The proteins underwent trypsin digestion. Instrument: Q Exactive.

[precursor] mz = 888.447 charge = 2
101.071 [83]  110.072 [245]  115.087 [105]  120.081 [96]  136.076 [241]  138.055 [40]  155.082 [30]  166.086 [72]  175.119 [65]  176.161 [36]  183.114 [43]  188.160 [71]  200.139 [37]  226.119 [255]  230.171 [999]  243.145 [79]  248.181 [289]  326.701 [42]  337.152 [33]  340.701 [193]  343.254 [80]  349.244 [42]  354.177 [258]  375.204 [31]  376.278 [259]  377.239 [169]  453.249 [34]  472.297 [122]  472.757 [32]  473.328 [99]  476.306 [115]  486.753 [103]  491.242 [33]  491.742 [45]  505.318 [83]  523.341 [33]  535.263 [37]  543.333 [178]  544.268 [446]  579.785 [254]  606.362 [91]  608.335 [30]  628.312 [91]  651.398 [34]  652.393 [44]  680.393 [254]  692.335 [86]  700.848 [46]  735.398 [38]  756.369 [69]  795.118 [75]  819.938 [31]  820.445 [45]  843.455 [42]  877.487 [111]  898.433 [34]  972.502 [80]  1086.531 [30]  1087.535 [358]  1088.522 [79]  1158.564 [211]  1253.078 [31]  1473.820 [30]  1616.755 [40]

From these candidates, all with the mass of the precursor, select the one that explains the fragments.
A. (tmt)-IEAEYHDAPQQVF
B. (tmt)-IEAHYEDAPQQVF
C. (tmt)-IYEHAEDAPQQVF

The peptide is (tmt)-IEAHYEDAPQQVF (B). b and y ions that find a matching peak: 13 for A, 15 for B and 12 for C.

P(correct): 99%
Ions assigned: y1 = 166.086, b1 = 343.254, b2 = 472.297, b3 = 543.333, b4 = 680.393, b5 = 843.455, b6 = 972.502, b6++ = 486.753, b7 = 1087.535, b7++ = 544.268, b8 = 1158.564, b8++ = 579.785, b9++ = 628.312, b10++ = 692.335, b11++ = 756.369, y3-H2O = 375.204, b7-H2O++ = 535.263, int(PQ) = 226.119, int(PQQ) = 354.177, int(PQQV) = 453.249, imm(Q) = 101.071, imm(H) = 110.072, imm(F) = 120.081, imm(Y) = 136.076, cleaved tag = 230.171